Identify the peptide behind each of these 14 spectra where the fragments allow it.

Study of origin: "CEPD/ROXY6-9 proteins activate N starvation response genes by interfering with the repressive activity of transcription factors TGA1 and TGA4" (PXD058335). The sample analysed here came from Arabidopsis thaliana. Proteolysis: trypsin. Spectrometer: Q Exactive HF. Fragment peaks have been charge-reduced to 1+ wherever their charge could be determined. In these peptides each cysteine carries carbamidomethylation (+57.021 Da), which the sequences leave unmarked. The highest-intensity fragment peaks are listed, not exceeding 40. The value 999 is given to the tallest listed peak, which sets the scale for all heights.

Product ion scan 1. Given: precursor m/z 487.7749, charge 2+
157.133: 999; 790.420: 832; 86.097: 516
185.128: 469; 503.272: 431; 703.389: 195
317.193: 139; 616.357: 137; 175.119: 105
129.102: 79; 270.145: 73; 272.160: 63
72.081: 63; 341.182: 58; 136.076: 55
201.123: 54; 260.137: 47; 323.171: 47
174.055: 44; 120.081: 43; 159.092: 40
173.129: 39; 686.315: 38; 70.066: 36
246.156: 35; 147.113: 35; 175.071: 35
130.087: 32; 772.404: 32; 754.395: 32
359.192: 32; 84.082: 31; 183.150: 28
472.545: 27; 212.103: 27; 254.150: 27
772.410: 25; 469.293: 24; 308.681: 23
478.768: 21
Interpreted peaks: a2+ at 157.133, y7+ at 790.420, imm(L/I) at 86.097, b2+ at 185.128, y4+ at 503.272, y6+ at 703.389, y3+ at 317.193, y5+ at 616.357, y1+ at 175.119, b3+ at 272.160, b4-H2O+ at 341.182, int. LS at 201.123, imm(W) at 159.092, int. LS-CO at 173.129, y2+ at 246.156, int. SS at 175.071, b4+ at 359.192, b3-H2O+ at 254.150, y7-H2O+ at 772.410, y5++ at 308.681, prec-H2O++ at 478.768
Match: ALSSLWAAR
Probability correct: 99%
Alternatives: none
Formula: C44H71N13O12 | Matched intensity: 84% | Bonds covered: 7 of 8 | Observed mass: 973.535 Da

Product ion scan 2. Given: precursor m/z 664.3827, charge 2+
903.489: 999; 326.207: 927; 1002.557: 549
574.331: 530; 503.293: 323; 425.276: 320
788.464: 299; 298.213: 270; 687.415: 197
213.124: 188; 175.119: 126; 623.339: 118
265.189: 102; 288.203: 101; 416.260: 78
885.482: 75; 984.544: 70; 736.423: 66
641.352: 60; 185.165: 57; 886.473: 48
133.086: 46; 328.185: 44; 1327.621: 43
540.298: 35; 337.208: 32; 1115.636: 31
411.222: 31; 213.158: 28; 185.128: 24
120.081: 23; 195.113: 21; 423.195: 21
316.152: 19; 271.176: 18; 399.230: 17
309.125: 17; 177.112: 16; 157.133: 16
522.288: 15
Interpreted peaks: y8+ at 903.489, b3+ at 326.207, y9+ at 1002.557, y5+ at 574.331, y4+ at 503.293, b4+ at 425.276, y7+ at 788.464, a3+ at 298.213, y6+ at 687.415, b2+ at 213.124, y1+ at 175.119, b6-H2O+ at 623.339, y2+ at 288.203, y3+ at 416.260, y8-H2O+ at 885.482, y9-H2O+ at 984.544, b7-H2O+ at 736.423, b6+ at 641.352, int. LV-CO at 185.165, int. LVD at 328.185, b5+ at 540.298, y10+ at 1115.636, int. LV at 213.158, a2+ at 185.128, b2-H2O+ at 195.113, int. VDT at 316.152, y2-NH3+ at 271.176, b5-H2O+ at 522.288
Match: [+27.9949]-IALVDTLASQIR
Probability correct: 90%
Alternatives: none
Formula: C58H102N16O19 | Matched intensity: 93% | Bonds covered: 10 of 11 | Observed mass: 1326.751 Da

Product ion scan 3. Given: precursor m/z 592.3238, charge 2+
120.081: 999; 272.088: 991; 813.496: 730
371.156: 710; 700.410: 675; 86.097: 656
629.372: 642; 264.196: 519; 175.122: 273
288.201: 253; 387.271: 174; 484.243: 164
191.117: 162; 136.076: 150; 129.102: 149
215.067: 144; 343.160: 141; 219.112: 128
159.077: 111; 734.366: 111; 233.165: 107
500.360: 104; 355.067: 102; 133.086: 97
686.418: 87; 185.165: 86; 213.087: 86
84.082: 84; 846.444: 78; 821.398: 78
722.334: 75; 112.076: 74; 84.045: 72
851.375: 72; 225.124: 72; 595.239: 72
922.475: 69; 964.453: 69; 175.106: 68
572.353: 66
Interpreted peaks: b3+ at 272.088, y8+ at 813.496, b4+ at 371.156, y7+ at 700.410, imm(L/I) at 86.097, y6+ at 629.372, y1+ at 175.122, b5+ at 484.243, b2+ at 215.067, a4+ at 343.160, y5+ at 572.353
Match: [+27.9949]-DAGVIAGLNVAR
Probability correct: 85%
Alternatives: none
Formula: C50H86N16O17 | Matched intensity: 55% | Bonds covered: 7 of 11 | Observed mass: 1182.633 Da

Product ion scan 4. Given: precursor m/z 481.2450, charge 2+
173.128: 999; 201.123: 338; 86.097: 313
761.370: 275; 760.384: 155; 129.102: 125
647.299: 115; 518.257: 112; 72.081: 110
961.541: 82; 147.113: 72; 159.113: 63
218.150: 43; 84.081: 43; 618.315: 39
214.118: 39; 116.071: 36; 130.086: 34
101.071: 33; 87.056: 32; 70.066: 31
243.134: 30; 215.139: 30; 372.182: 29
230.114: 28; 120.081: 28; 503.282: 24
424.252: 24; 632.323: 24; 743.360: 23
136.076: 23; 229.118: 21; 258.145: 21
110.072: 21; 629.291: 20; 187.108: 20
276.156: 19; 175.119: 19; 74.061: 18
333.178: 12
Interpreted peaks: nothing assigned
Match: unknown
Observed mass: 960.475 Da

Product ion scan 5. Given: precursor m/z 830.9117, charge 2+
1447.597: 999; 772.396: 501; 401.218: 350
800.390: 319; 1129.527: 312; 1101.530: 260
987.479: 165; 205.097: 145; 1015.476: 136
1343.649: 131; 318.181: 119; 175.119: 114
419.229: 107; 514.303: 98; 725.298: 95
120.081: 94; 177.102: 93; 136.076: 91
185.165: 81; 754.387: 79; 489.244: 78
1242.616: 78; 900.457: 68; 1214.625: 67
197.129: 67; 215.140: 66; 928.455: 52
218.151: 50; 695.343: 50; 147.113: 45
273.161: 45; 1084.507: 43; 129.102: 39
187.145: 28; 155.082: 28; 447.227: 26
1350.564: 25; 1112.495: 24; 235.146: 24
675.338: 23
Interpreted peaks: y7+ at 772.396, b4-H2O+ at 401.218, y10+ at 1129.527, b2+ at 205.097, y9+ at 1015.476, y12+ at 1343.649, b3+ at 318.181, y1+ at 175.119, b4+ at 419.229, b5-H2O+ at 514.303, imm(F) at 120.081, a2+ at 177.102, y7-H2O+ at 754.387, y4+ at 489.244, y11+ at 1242.616, y8+ at 900.457, int. LT-H2O at 197.129, int. LT at 215.140, int. LT-CO at 187.145, y10-NH3+ at 1112.495, y6+ at 675.338
Match: GFLTINS[+27.9949]QPSVNAER
Probability correct: 85%
Alternatives: none
Formula: C71H113N21O25 | Matched intensity: 52% | Bonds covered: 10 of 14 | Observed mass: 1659.809 Da

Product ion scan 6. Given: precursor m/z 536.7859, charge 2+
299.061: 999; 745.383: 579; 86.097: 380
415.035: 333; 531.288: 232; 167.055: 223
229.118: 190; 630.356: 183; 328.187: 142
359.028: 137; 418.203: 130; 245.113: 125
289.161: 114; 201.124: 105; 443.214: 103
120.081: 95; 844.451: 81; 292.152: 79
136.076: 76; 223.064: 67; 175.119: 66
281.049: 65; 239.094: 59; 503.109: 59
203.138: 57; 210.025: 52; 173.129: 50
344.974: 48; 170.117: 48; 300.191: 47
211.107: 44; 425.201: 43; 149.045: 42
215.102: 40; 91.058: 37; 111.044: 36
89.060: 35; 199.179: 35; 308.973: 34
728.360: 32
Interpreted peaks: y6+ at 745.383, imm(L/I) at 86.097, y4+ at 531.288, b2+ at 229.118, y5+ at 630.356, b3+ at 328.187, y3+ at 418.203, y2+ at 289.161, a2+ at 201.124, b4+ at 443.214, y7+ at 844.451, y1+ at 175.119, a3+ at 300.191, b2-H2O+ at 211.107, b4-H2O+ at 425.201, int. VD at 215.102, y6-NH3+ at 728.360
Match: [+27.9949]-SLVDVLENR
Probability correct: 75%
Alternatives: S[+27.9949]LVDVLENR (confidence 15%)
Observed mass: 1071.557 Da

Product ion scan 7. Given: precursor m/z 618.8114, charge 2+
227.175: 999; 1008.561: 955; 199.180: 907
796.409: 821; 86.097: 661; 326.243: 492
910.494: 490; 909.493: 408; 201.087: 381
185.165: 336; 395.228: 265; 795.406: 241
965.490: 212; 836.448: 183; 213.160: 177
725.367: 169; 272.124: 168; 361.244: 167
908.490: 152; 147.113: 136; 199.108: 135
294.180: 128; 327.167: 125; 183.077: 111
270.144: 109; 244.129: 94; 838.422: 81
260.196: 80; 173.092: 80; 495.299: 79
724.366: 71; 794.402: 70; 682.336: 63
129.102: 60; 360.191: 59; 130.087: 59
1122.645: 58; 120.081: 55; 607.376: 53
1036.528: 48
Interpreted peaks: imm(L/I) at 86.097, b2+ at 201.087, y8+ at 965.490, y7+ at 836.448, b3+ at 272.124, y3+ at 361.244, y1+ at 147.113, b2-H2O+ at 183.077, a3+ at 244.129, y2+ at 260.196, a2+ at 173.092, y1-H2O+ at 129.102, y1-NH3+ at 130.087, imm(F) at 120.081, y5+ at 607.376, y9+ at 1036.528
Match: [+27.9949]-TAAENDFVTLK
Probability correct: 65%
Alternatives: T[+27.9949]AAENDFVTLK (confidence 20%)
Source protein: Keratin, type II cytoskeletal 2 epidermal (KRT2, P35908) | Observed mass: 1235.608 Da

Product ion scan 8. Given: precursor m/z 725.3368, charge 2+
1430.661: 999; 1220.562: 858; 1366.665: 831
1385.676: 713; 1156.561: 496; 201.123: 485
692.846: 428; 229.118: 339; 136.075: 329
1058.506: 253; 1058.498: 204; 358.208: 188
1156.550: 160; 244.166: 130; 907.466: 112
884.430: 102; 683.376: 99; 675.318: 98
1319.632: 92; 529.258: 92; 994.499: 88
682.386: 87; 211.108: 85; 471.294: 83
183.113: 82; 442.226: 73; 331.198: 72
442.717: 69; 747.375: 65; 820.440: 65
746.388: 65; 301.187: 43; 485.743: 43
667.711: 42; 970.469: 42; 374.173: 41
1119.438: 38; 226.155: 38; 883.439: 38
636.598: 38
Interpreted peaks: a2+ at 201.123, b2+ at 229.118, imm(Y) at 136.075, y10+ at 1058.498, y4+ at 358.208, y2+ at 244.166, y9-CH4SO+ at 907.466, y8+ at 884.430, y7-CH4SO+ at 683.376, y10-CH4SO+ at 994.499, b2-H2O+ at 211.108, y5+ at 471.294, y8++ at 442.717, y7+ at 747.375, y3+ at 301.187, b3-H2O+ at 374.173, y2-H2O+ at 226.155
Match: EVYSSHM[+15.9949]Q[+0.9840]LGGPK
Probability correct: 75%
Alternatives: EVYSSHM[+15.9949]QLGGPK as its M+1 isotope (confidence 5%)
Observed mass: 1448.659 Da

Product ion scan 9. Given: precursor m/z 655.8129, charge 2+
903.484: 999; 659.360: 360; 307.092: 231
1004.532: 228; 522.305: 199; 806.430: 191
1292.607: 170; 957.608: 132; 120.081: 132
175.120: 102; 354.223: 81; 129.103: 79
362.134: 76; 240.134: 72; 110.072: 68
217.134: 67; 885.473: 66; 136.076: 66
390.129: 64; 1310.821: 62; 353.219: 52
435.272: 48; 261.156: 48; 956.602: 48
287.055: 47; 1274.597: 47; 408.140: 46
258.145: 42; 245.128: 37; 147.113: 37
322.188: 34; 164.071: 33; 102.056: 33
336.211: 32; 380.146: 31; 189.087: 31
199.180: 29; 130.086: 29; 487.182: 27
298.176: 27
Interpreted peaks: y7+ at 903.484, y5+ at 659.360, b2+ at 307.092, y8+ at 1004.532, y4+ at 522.305, y6+ at 806.430, imm(F) at 120.081, y1+ at 175.120, imm(H) at 110.072, int. PF-CO at 217.134, y7-H2O+ at 885.473, imm(Y) at 136.076, b3-H2O+ at 390.129, y3+ at 435.272, b3+ at 408.140, int. PF at 245.128, y2+ at 322.188, a1+ at 164.071, a3+ at 380.146, b4-H2O+ at 487.182
Match: [+27.9949]-YDTPFHSLFR
Probability correct: 90%
Alternatives: none
Formula: C62H83N15O17 | Matched intensity: 72% | Bonds covered: 8 of 9 | Observed mass: 1309.611 Da

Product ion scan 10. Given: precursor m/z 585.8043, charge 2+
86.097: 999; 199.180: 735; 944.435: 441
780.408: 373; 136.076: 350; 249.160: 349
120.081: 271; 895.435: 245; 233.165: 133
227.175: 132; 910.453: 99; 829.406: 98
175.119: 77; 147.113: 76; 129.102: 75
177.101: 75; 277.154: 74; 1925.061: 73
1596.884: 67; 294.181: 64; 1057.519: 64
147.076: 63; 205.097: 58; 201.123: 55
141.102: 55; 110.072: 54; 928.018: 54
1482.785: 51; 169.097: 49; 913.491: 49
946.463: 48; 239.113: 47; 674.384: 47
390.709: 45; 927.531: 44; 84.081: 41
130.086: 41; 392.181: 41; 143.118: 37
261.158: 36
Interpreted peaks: imm(L/I) at 86.097, a2+ at 199.180, y8+ at 944.435, imm(Y) at 136.076, imm(F) at 120.081, b2+ at 227.175, y7+ at 829.406, y1+ at 147.113, y1-H2O+ at 129.102, y2-NH3+ at 277.154, y2+ at 294.181, y9+ at 1057.519, int. IS at 201.123, imm(K-NH3) at 84.081, y1-NH3+ at 130.086
Match: LIDGS[+27.9949]ISYFK
Probability correct: 45%
Alternatives: LIDGSIS[+27.9949]YFK (confidence 45%)
Source protein: Phragmoplastin DRP1C (DRP1C, Q8LF21) | Observed mass: 1169.594 Da

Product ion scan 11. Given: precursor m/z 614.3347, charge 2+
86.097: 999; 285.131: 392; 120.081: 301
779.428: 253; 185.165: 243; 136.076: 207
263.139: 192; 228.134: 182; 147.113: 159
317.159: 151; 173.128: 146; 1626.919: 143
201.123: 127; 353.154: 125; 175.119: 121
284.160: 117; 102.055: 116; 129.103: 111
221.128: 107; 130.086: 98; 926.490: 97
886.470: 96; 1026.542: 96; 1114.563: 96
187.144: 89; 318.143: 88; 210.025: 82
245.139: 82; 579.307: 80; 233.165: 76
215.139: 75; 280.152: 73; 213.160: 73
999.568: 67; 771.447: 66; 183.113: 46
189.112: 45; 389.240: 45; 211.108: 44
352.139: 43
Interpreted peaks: imm(L/I) at 86.097, imm(F) at 120.081, y7+ at 779.428, y1+ at 147.113, a2+ at 173.128, b2+ at 201.123, b3-H2O+ at 284.160, y1-H2O+ at 129.103, y1-NH3+ at 130.086, y8+ at 926.490, y10+ at 1114.563, y5+ at 579.307, b2-H2O+ at 183.113
Match: LSTFSLS[+27.9949]FGIK
Probability correct: 80%
Alternatives: none
Observed mass: 1226.655 Da

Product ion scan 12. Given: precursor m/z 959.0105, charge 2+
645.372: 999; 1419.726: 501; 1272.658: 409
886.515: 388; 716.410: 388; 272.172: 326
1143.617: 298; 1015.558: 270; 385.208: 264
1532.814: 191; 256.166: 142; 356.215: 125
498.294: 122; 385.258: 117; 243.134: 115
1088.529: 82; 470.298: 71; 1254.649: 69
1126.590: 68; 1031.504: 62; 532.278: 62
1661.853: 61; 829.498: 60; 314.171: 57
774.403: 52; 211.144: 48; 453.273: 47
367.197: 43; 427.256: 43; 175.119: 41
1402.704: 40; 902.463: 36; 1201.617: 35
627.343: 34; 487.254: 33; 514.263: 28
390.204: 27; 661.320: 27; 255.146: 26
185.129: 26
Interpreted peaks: nothing assigned
Match: none found
Observed mass: 1916.006 Da

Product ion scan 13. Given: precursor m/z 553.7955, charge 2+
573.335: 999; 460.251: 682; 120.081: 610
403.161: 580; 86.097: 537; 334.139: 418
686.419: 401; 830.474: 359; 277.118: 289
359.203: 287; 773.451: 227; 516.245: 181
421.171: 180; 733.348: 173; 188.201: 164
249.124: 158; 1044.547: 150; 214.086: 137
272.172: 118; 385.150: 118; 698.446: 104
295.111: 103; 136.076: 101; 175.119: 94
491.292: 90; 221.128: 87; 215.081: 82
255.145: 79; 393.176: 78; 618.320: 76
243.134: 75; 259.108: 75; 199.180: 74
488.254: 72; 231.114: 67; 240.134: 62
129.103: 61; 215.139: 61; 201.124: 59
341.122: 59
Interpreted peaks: y5+ at 573.335, y4+ at 460.251, imm(F) at 120.081, b4-H2O+ at 403.161, imm(L/I) at 86.097, b3+ at 334.139, y6+ at 686.419, y8+ at 830.474, b2+ at 277.118, y3+ at 359.203, y7+ at 773.451, b5-H2O+ at 516.245, b4+ at 421.171, a2+ at 249.124, y2+ at 272.172, y1+ at 175.119, y2-NH3+ at 255.145, a4+ at 393.176, b2-H2O+ at 259.108, int. IT at 215.139, int. SI at 201.124
Match: [+27.9949]-TFGSIITSPR
Probability correct: 85%
Alternatives: none
Formula: C49H79N13O16 | Matched intensity: 78% | Bonds covered: 8 of 9 | Observed mass: 1105.576 Da

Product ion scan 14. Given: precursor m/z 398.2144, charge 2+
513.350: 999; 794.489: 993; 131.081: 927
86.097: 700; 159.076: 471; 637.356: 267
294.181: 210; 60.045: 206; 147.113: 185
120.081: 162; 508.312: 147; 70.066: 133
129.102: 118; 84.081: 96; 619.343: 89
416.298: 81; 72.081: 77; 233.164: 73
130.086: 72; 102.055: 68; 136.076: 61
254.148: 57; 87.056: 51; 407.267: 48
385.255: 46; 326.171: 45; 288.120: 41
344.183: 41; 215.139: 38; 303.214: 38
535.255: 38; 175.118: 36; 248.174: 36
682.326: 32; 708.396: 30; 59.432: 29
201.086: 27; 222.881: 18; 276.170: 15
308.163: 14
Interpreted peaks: nothing assigned
Match: no confident match
Observed mass: 794.414 Da